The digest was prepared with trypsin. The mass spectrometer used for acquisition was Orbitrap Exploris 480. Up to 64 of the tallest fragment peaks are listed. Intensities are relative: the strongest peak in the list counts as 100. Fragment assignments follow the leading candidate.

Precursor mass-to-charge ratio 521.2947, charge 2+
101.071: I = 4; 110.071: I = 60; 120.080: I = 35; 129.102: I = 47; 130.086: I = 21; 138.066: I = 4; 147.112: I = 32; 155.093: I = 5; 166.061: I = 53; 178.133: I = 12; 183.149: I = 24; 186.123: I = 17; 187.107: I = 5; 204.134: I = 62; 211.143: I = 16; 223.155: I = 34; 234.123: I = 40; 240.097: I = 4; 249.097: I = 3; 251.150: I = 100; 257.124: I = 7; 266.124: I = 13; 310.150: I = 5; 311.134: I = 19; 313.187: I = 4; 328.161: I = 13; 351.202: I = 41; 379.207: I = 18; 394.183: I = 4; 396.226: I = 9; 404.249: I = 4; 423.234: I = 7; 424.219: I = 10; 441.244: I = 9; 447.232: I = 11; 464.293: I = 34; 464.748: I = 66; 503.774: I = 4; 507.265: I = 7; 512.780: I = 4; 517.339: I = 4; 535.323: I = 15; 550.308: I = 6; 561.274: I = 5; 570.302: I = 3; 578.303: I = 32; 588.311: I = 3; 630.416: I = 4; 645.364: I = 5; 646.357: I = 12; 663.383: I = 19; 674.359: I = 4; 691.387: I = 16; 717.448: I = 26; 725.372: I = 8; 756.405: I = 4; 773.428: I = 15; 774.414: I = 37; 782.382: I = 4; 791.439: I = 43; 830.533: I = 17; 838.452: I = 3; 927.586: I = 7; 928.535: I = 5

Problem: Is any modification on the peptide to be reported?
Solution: No, none.

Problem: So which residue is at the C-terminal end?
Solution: Lysine, symbol K.

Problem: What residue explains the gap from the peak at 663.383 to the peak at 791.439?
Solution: Gap 128.056: glutamine (Q), residue mass 128.059.

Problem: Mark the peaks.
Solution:
251.150	b2
464.748	y8++
204.134	y2
110.071	immonium H
129.102	y1-H2O
791.439	y7
351.202	y3
774.414	y7-NH3
120.080	immonium F
223.155	a2
147.112	y1
578.303	b5
130.086	y1-NH3
663.383	y6
379.207	b3
186.123	y2-H2O
691.387	b6
535.323	y5
328.161	QQA internal
266.124	HQ internal
646.357	y6-NH3
396.226	y7++
441.244	QQAL internal
507.265	b4
257.124	QQ internal
550.308	a5
187.107	y2-NH3
561.274	b5-NH3
674.359	b6-NH3
313.187	QAL internal
101.071	immonium Q
394.183	HQQ internal
512.780	parent-NH3++
838.452	b7

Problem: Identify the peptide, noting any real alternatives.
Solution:
#1 LHQQALFGK | 99%

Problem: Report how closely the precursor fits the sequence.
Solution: Compared with the calculated m/z (521.2956), the error amounts to -1.8 ppm.

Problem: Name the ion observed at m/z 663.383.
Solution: Assignment for m/z 663.383: y6, i.e. the last 6 residues (QALFGK), charge 1+.